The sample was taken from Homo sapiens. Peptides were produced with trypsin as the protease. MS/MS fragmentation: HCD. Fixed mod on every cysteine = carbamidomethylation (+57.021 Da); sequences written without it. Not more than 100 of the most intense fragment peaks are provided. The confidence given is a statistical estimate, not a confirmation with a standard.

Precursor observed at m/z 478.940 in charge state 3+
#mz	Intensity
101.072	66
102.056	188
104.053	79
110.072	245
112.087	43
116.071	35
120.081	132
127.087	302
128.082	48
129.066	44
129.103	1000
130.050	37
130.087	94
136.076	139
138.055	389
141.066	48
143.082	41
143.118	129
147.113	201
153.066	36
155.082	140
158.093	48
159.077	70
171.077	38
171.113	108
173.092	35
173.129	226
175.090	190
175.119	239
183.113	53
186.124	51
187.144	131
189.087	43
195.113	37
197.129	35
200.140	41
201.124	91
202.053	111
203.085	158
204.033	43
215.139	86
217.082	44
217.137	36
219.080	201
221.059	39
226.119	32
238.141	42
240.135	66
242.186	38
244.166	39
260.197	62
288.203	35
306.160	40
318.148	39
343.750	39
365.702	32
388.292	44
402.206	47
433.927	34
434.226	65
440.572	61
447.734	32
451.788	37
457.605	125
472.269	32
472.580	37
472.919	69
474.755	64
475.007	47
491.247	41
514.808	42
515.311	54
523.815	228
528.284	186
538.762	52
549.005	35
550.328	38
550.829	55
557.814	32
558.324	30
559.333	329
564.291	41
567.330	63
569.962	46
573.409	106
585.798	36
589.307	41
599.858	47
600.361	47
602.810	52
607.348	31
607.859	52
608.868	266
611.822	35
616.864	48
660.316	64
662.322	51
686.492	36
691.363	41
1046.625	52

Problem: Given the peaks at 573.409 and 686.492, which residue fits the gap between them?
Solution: The separation is 113.083, consistent with leucine or isoleucine (L/I) at residue mass 113.084.

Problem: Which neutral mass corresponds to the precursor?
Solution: 1433.798 Da, which is the difference m/z − 1.00728 multiplied by 3.

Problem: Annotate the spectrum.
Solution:
mz,ion
147.113,y1 +K
260.197,y2 +L
388.292,y3 +K
573.409,y5 +GK
686.492,y6 +L
343.750,y6^2
451.788,y8^2 +SE
1046.625,y10 +SG
523.815,y10^2
559.333,y11^2 +A
608.868,y12^2 +V
219.080,b2 +AM(ox)
318.148,b3 +V
129.103,y1-H2O
130.087,y1-NH3
242.186,y2-H2O
514.808,y10-H2O^2
550.328,y11-H2O^2
599.858,y12-H2O^2
155.082,b2-CH4SO
457.605,precursor-CH4SO^3
102.056,imm(E)
104.053,imm(M)
515.311,y10-H2O^2 isotope
600.361,y12-H2O^2 isotope

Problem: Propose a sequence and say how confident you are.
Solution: AM(ox)VASGSELGKKLK
Match probability: 99%

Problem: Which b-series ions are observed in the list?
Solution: b2 and b3.

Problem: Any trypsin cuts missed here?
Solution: Cleavage was missed after K11 and K12, for a total of 2.

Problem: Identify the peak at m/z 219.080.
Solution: It is b2 at m/z 219.080: the first 2 residues (AM), charge 1+.